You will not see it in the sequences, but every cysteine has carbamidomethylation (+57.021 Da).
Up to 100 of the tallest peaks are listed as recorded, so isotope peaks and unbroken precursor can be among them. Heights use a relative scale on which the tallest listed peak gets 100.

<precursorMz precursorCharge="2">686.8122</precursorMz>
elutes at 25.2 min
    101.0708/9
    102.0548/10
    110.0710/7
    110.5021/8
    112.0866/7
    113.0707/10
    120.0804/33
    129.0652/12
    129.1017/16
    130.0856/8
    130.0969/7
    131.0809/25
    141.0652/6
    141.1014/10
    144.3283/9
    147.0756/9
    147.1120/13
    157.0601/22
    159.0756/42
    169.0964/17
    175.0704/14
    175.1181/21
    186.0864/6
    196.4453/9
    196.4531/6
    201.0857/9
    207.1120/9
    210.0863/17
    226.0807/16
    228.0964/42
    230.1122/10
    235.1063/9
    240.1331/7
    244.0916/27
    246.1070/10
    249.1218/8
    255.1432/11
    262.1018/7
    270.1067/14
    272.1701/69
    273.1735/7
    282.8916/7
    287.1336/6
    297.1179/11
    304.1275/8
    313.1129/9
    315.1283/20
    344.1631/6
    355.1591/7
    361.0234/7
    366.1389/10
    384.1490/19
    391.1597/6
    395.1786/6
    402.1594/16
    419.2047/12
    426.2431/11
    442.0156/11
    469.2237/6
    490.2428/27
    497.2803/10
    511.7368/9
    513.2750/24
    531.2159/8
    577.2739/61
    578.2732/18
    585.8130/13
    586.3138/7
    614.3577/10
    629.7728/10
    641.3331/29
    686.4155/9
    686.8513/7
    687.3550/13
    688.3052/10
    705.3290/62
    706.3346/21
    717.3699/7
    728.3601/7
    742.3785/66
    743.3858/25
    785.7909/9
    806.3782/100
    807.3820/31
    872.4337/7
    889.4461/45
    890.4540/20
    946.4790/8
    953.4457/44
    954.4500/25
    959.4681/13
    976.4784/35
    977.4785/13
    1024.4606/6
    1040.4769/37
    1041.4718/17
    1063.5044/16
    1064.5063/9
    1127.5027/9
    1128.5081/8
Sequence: ASSSSFTQSAM(+15.99)PR - 99%
Modifications: oxidation on M11 | Elemental formula: C55H89N17O22S | Bonds covered: 11 of 12 | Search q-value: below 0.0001 | Protein: Filamin B (FLNB, A0A671XTP3) | Residues: 2514-2526 | Observed mass: 1371.610 Da | Residues the ladder does not order: A1-S2
Assigned peaks: 101.0708 = Q immonium; 112.0866 = R-NH3 immonium; 120.0804 = F immonium; 131.0809 = a2; 141.0652 = b2-H2O; 147.0756 = int. SS-CO; 157.0601 = int. SS-H2O; 159.0756 = b2; 175.0704 = int. SS; 175.1181 = y1; 207.1120 = int. SF-CO; 228.0964 = b3-H2O; 230.1122 = int. TQ; 235.1063 = int. SF; 244.0916 = int. SSS-H2O; 246.1070 = b3; 249.1218 = int. FT; 255.1432 = y2-NH3; 262.1018 = int. SSS; 272.1701 = y2; 273.1735 = y2 isotope; 287.1336 = int. QSA; 315.1283 = b4-H2O; 344.1631 = y6-H2O++; 395.1786 = y7-NH3++; 402.1594 = b5-H2O; 419.2047 = y3; 426.2431 = y4-CH4SO; 490.2428 = y4; 511.7368 = y9-H2O++; 513.2750 = y5-CH4SO; 577.2739 = y5; 578.2732 = y5 isotope; 641.3331 = y6-CH4SO; 705.3290 = y6; 706.3346 = y6 isotope; 742.3785 = y7-CH4SO; 743.3858 = y7-CH4SO isotope; 806.3782 = y7; 807.3820 = y7 isotope; 889.4461 = y8-CH4SO; 890.4540 = y8-CH4SO isotope; 953.4457 = y8; 954.4500 = y8 isotope; 976.4784 = y9-CH4SO; 977.4785 = y9-CH4SO isotope; 1040.4769 = y9; 1041.4718 = y9 isotope; 1063.5044 = y10-CH4SO; 1064.5063 = y10-CH4SO isotope; 1127.5027 = y10; 1128.5081 = y10 isotope

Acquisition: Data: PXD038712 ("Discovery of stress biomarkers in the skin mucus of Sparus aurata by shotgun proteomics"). The sample was sourced from Sparus aurata. For digestion, trypsin was used. MS instrument: Q Exactive.